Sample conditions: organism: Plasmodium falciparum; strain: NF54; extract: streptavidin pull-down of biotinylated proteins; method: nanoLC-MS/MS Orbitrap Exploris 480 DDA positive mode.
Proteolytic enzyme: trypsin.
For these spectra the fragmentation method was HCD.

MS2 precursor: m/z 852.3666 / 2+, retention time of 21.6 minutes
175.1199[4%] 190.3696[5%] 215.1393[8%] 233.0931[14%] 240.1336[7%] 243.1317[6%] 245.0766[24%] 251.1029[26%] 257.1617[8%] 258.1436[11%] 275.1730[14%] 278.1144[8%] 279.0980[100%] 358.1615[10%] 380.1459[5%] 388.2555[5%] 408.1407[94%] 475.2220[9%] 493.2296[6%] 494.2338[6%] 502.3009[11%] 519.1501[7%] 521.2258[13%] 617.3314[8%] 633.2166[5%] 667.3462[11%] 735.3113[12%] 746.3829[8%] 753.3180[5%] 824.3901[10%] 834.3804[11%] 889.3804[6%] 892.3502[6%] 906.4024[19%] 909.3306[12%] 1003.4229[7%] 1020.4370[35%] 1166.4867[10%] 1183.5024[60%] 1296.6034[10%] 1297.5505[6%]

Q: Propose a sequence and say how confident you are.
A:
1. YDEIYNC(cam)EDNIQK | 99%

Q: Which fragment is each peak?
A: y2 275.1730 | y3 388.2555 | y4 502.3009 | y5 617.3314 | y7 906.4024 | y8 1020.4370 | y9 1183.5024 | y10 1296.6034 | b2 279.0980 | b3 408.1407 | b4 521.2258 | y2-H2O 257.1617 | y2-NH3 258.1436 | y7-NH3 889.3804 | y8-NH3 1003.4229 | y9-NH3 1166.4867 | a2 251.1029 | a3 380.1459 | a4 493.2296 | internal DE 245.0766 | internal YN 278.1144 | internal DEI 358.1615 | internal NC(cam)ED 519.1501

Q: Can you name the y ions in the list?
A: y2, y3, y4, y5, y7, y8, y9 and y10.

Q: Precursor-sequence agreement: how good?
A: The theoretical value, m/z 852.3645, yields a relative error of +2.5 ppm.